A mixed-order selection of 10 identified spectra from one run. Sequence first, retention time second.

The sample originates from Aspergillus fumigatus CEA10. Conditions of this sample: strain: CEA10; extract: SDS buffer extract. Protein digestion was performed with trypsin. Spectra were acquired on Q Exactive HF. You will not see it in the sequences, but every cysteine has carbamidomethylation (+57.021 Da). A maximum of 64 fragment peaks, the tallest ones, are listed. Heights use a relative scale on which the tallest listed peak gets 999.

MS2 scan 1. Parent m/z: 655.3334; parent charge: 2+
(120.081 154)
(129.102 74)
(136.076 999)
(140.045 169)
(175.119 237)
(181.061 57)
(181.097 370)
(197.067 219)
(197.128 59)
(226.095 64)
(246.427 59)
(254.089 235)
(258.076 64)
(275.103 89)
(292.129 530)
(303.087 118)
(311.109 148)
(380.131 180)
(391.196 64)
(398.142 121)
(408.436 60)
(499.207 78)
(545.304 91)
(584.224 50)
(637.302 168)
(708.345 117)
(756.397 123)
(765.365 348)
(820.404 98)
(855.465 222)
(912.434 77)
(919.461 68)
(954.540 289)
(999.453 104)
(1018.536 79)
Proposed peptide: YQVVQM[+15.9949]LQER
Estimated probability: 95%
Fragment ions:
175.119	y(1)+
545.304	y(4)+
820.404	y(6)+
919.461	y(7)+
1018.536	y(8)+
292.129	b(2)+
391.196	b(3)+
765.365	b(6)+
756.397	y(6)-CH4SO+
855.465	y(7)-CH4SO+
954.540	y(8)-CH4SO+
275.103	b(2)-NH3+
136.076	imm Y
Eluted at 70.2 min

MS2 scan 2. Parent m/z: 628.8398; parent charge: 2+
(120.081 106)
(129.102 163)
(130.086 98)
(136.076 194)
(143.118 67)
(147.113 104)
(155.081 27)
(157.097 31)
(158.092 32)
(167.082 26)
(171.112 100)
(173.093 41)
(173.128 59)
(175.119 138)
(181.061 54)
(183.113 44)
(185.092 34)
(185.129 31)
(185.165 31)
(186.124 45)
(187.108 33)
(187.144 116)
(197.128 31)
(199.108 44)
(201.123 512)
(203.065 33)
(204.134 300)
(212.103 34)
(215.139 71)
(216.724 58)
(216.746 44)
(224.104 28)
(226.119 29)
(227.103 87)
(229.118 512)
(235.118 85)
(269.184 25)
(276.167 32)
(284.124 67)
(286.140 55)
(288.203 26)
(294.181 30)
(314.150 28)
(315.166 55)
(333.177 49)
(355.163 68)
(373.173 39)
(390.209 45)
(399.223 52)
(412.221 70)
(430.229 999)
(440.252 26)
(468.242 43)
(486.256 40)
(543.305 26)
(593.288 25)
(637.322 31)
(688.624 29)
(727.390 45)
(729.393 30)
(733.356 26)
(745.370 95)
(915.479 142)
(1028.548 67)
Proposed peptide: VEIGLDSIPEGK
Estimated probability: 99%
Fragment ions:
147.113	y(1)+
204.134	y(2)+
333.177	y(3)+
430.229	y(4)+
745.370	y(7)+
915.479	y(9)+
229.118	b(2)+
399.223	b(4)+
129.102	y(1)-H2O+
130.086	y(1)-NH3+
186.124	y(2)-H2O+
187.108	y(2)-NH3+
315.166	y(3)-H2O+
412.221	y(4)-H2O+
201.123	a(2)+
143.118	internal-IG-CO
171.112	internal-IG
199.108	internal-PE-CO
203.065	internal-DS
227.103	internal-PE
284.124	internal-PEG
286.140	internal-GLD
373.173	internal-GLDS
Eluted at 79.3 min

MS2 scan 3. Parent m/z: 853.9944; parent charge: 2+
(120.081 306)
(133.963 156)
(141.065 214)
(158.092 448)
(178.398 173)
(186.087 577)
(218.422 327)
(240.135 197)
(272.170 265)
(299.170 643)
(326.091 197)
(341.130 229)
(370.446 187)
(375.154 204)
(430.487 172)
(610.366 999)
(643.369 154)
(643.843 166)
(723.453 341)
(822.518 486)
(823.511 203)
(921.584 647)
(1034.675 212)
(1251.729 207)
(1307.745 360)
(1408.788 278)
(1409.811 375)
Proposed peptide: NALTGTDIVVIPAGIPR
Estimated probability: 99%
Fragment ions:
272.170	y(2)+
610.366	y(6)+
723.453	y(7)+
822.518	y(8)+
921.584	y(9)+
1034.675	y(10)+
186.087	b(2)+
299.170	b(3)+
158.092	a(2)+
Eluted at 78.3 min

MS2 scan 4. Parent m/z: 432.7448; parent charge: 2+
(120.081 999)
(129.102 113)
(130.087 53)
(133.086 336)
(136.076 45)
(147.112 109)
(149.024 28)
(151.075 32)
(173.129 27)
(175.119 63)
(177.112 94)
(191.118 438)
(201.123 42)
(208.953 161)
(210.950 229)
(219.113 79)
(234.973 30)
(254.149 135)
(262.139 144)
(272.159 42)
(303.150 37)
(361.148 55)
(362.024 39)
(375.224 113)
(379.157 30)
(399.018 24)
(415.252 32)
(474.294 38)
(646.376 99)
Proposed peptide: AFATVLDK
Estimated probability: 98%
Fragment ions:
147.112	y(1)+
262.139	y(2)+
375.224	y(3)+
474.294	y(4)+
646.376	y(6)+
219.113	b(2)+
129.102	y(1)-H2O+
130.087	y(1)-NH3+
191.118	a(2)+
173.129	internal-TV-CO
201.123	internal-TV
254.149	internal-ATV-H2O
272.159	internal-ATV
120.081	imm F
Eluted at 56.0 min

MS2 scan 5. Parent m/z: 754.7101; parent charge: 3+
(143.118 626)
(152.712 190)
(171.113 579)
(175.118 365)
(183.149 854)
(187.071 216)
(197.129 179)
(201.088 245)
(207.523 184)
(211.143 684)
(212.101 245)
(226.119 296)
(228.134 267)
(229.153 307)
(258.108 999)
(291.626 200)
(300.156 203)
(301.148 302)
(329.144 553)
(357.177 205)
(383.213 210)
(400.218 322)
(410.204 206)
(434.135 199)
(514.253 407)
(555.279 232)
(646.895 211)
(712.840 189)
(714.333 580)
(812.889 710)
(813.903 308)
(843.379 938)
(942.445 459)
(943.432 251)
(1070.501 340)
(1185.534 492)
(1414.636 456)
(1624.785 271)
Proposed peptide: VAEGAPLPLTQDQVEAEMAHR
Estimated probability: 99%
Fragment ions:
175.118	y(1)+
383.213	y(3)+
514.253	y(4)+
714.333	y(6)+
843.379	y(7)+
942.445	y(8)+
1070.501	y(9)+
1185.534	y(10)+
1414.636	y(12)+
1624.785	y(14)+
812.889	y(14)++
171.113	b(2)+
300.156	b(3)+
357.177	b(4)+
410.204	b(5)-H2O+
143.118	a(2)+
183.149	internal-PL-CO
187.071	internal-EG
201.088	internal-AE
211.143	internal-PL
226.119	internal-GAP
228.134	internal-QV
258.108	internal-AEG
329.144	internal-AEGA
555.279	internal-PLTQD
Eluted at 57.6 min

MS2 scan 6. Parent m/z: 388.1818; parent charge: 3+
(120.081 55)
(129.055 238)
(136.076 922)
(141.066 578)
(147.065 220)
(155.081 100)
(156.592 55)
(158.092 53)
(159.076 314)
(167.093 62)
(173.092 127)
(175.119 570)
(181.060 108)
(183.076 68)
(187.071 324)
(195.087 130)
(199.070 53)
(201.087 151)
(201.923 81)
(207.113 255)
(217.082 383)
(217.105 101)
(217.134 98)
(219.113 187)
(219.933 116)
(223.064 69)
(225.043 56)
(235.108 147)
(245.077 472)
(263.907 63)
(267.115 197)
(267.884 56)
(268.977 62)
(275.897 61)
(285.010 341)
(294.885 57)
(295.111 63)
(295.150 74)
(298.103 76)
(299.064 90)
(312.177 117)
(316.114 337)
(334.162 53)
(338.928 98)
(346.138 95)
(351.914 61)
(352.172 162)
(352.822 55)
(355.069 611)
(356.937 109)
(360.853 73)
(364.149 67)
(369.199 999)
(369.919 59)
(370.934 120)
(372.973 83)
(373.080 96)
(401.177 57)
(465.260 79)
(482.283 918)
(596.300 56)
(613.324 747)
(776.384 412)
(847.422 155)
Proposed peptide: ADEAYMIGHR
Estimated probability: 99%
Fragment ions:
175.119	y(1)+
312.177	y(2)+
156.592	y(2)++
369.199	y(3)+
482.283	y(4)+
613.324	y(5)+
776.384	y(6)+
847.422	y(7)+
187.071	b(2)+
316.114	b(3)+
158.092	y(1)-NH3+
295.150	y(2)-NH3+
352.172	y(3)-NH3+
465.260	y(4)-NH3+
596.300	y(5)-NH3+
298.103	b(3)-H2O+
159.076	a(2)+
167.093	internal-GH-CO
173.092	internal-EA-CO
183.076	internal-EA-H2O
195.087	internal-GH
201.087	internal-EA
207.113	internal-AY-CO
217.082	internal-DE-CO
235.108	internal-AY
245.077	internal-DE
267.115	internal-YM-CO
295.111	internal-YM
346.138	internal-EAY-H2O
364.149	internal-EAY
136.076	imm Y
Eluted at 23.8 min

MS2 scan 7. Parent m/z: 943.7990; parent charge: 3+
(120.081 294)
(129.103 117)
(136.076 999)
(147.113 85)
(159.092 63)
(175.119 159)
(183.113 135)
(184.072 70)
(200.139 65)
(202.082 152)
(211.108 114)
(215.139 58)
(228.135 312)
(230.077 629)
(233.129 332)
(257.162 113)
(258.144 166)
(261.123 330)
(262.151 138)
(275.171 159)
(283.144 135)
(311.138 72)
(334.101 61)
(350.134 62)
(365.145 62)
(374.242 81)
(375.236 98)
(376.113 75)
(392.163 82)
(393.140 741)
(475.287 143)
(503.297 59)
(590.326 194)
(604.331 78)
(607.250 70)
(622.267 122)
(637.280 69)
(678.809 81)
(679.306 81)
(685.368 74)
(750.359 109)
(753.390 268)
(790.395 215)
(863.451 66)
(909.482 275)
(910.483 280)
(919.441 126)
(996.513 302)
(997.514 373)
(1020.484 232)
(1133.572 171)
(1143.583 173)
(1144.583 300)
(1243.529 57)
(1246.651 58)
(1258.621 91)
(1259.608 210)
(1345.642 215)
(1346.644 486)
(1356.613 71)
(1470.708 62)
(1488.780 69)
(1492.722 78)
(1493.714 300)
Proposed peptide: INPYMTNPCHIELILTEGEETVQK
Estimated probability: 99%
Fragment ions:
147.113	y(1)+
275.171	y(2)+
374.242	y(3)+
475.287	y(4)+
604.331	y(5)+
790.395	y(7)+
919.441	y(8)+
1020.484	y(9)+
1133.572	y(10)+
1246.651	y(11)+
1488.780	y(13)+
228.135	b(2)+
129.103	y(1)-H2O+
257.162	y(2)-H2O+
258.144	y(2)-NH3+
211.108	b(2)-NH3+
200.139	a(2)+
392.163	internal-PYM
637.280	internal-PCHIE
750.359	internal-PCHIEL
136.076	imm Y
Apparently also in the isolation window: NDYFSDFSGVYSQISR, charge 2, m/z 942.92; its peaks: y(1)+ 175.119, b(2)+ 230.077, y(2)+ 262.151, y(3)+ 375.236, b(3)+ 393.140, y(4)+ 503.297, y(5)+ 590.326, y(6)+ 753.390, y(8)+ 909.482, y(9)+ 996.513, y(10)+ 1143.583, y(12)+ 1345.642
Eluted at 94.1 min

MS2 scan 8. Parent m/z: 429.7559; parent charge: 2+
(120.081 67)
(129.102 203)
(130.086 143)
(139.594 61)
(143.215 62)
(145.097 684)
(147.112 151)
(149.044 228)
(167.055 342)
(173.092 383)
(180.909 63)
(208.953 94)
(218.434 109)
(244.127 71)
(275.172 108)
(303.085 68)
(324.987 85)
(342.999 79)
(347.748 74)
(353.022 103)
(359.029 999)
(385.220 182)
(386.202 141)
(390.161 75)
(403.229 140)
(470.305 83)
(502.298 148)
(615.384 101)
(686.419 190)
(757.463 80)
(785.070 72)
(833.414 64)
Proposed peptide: TAALVQGAK
Estimated probability: 99%
Fragment ions:
147.112	y(1)+
275.172	y(3)+
403.229	y(4)+
502.298	y(5)+
615.384	y(6)+
686.419	y(7)+
757.463	y(8)+
173.092	b(2)+
244.127	b(3)+
129.102	y(1)-H2O+
130.086	y(1)-NH3+
385.220	y(4)-H2O+
386.202	y(4)-NH3+
145.097	a(2)+
Eluted at 24.3 min

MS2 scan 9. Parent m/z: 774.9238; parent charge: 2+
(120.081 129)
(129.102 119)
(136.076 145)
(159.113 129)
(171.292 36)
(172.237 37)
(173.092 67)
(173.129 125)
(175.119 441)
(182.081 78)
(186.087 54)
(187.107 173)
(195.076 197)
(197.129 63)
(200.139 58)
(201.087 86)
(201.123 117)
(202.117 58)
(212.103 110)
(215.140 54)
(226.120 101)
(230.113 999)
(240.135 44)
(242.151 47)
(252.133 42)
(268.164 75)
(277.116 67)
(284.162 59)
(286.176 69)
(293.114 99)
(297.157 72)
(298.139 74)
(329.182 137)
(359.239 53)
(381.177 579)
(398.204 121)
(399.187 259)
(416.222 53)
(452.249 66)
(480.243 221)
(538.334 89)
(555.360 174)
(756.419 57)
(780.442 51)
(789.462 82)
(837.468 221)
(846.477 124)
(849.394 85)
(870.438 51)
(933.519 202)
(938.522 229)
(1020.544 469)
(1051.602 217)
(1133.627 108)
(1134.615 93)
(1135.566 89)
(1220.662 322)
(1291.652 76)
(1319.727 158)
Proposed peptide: TQVSLSSGSFPVALR
Estimated probability: 99%
Fragment ions:
175.119	y(1)+
359.239	y(3)+
555.360	y(5)+
789.462	y(7)+
846.477	y(8)+
933.519	y(9)+
1020.544	y(10)+
1133.627	y(11)+
1220.662	y(12)+
1319.727	y(13)+
230.113	b(2)+
329.182	b(3)+
538.334	y(5)-NH3+
212.103	b(2)-H2O+
398.204	b(4)-H2O+
399.187	b(4)-NH3+
202.117	a(2)+
159.113	internal-VS-CO
173.129	internal-SL-CO
187.107	internal-VS
197.129	internal-PV
201.123	internal-SL
268.164	internal-PVA
120.081	imm F
Eluted at 84.3 min

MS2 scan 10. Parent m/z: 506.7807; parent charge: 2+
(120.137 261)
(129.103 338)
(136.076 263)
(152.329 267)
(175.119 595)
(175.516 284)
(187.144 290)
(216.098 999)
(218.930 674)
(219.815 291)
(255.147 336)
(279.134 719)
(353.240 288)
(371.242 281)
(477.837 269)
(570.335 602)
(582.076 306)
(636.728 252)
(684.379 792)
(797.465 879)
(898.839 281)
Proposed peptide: SQLNAQVPR
Estimated probability: 99%
Fragment ions:
175.119	y(1)+
371.242	y(3)+
570.335	y(5)+
684.379	y(6)+
797.465	y(7)+
216.098	b(2)+
255.147	y(2)-NH3+
Eluted at 40.5 min